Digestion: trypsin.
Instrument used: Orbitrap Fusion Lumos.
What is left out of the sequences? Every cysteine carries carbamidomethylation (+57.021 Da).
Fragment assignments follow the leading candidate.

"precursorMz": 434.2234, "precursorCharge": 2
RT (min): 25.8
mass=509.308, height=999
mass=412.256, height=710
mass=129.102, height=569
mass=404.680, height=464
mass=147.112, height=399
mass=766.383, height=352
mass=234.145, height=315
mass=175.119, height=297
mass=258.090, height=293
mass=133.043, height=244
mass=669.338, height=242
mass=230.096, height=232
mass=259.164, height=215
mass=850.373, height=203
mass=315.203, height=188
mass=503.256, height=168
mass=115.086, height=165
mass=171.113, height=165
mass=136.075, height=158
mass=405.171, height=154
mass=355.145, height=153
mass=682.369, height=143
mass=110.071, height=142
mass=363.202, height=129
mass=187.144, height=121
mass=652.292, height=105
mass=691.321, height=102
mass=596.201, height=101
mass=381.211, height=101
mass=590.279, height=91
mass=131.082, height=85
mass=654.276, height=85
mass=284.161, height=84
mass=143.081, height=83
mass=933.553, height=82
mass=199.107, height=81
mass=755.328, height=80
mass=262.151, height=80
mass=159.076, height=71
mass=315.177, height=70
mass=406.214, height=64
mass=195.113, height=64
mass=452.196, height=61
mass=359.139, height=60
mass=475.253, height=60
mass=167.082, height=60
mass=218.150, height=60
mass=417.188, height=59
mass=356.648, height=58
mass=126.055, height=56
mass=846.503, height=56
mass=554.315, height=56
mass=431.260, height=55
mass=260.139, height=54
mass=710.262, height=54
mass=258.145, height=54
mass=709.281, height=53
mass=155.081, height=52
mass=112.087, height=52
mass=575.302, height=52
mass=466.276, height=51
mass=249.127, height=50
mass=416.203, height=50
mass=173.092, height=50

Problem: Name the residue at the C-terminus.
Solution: The residue is lysine (K).

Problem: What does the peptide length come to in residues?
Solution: 8 residues long.

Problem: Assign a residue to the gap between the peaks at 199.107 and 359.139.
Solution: A difference of 160.032 is observed; it matches cysteine (C) with carbamidomethylation, residue mass 160.031.

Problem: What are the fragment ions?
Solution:
mz,ion
147.112,y1
218.150,y2
315.203,y3
412.256,y4
509.308,y5
669.338,y6
199.107,b2
359.139,b3
129.102,y1-H2O
171.113,a2
355.145,PCP internal
363.202,PPPA internal
452.196,PCPP internal
133.043,C(cam) immonium

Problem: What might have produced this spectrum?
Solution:
  TPCPPPAK (confidence 0.99)

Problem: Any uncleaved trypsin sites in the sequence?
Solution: None.

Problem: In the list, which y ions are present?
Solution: y1, y2, y3, y4, y5 and y6.

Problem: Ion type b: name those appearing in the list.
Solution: b2 and b3.